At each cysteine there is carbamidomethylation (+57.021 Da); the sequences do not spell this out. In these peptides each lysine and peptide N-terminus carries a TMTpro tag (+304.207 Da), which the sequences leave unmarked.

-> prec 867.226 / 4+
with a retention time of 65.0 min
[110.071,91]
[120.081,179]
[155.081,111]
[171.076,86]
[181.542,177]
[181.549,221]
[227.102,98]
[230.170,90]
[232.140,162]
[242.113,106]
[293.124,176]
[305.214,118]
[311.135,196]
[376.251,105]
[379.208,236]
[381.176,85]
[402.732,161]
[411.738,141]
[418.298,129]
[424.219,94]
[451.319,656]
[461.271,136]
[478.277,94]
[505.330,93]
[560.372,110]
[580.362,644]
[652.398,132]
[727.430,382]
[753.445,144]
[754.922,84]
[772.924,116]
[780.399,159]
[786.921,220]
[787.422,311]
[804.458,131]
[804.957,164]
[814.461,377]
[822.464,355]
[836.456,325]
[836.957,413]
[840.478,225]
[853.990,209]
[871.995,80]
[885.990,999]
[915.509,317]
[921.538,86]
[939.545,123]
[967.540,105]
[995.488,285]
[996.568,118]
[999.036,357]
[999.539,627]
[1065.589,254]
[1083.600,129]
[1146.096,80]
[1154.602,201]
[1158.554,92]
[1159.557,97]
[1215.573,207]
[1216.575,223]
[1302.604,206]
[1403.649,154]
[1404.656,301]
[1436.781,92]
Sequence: AALAGGTTM[+15.9949]IIDHVVPEPGSSLLTSFEK (confidence 90%)
Modifications: oxidation on M9
Chemical formula: C142[13C]14H255N33[15N]4O48S
Explained intensity: 48%
Bond coverage: 11 of 27
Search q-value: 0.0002
Protein: Dihydropyrimidinase-related protein 1 (Crmp1, P97427)
Taxon: Mus musculus
Neutral mass: 3464.875 Da
Assigned peaks: 885.99 (b15++), 451.32 (y1), 580.36 (y2), 999.54 (b17++ 13C), 836.96 (b14++ 13C), 727.43 (y3), 814.46 (y4), 999.04 (b17++), 836.46 (b14++), 915.51 (y5), 787.42 (b13++ 13C), 786.92 (b13++), 120.08 (imm. F), 305.21 (intact tag), 560.37 (b3), 242.11 (internal-PGS), 376.25 (b1), 110.07 (imm. H), 381.18 (internal-PEPG)
Likely co-fragmented peptide: LSFTSVGSITSGYSQSSQVFGR [z=3] - 232.14 (y2), 379.21 (y3), 478.28 (y4), 505.33 (b2), 652.40 (b3), 753.45 (b4), 780.40 (y7), 840.48 (b5), 939.55 (b6), 995.49 (y9), 996.57 (b7), 1083.60 (b8), 1158.55 (y10), 1215.57 (y11), 1302.60 (y12), 1403.65 (y13)

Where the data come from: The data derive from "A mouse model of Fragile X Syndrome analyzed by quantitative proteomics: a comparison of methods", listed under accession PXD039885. Source organism: Mus musculus. The sample: material: cerebellum; tmt mix: wild type and Fmr1 knockout. Digestion of the proteins employed trypsin. Instrument: Orbitrap Eclipse; fragmentation: HCD.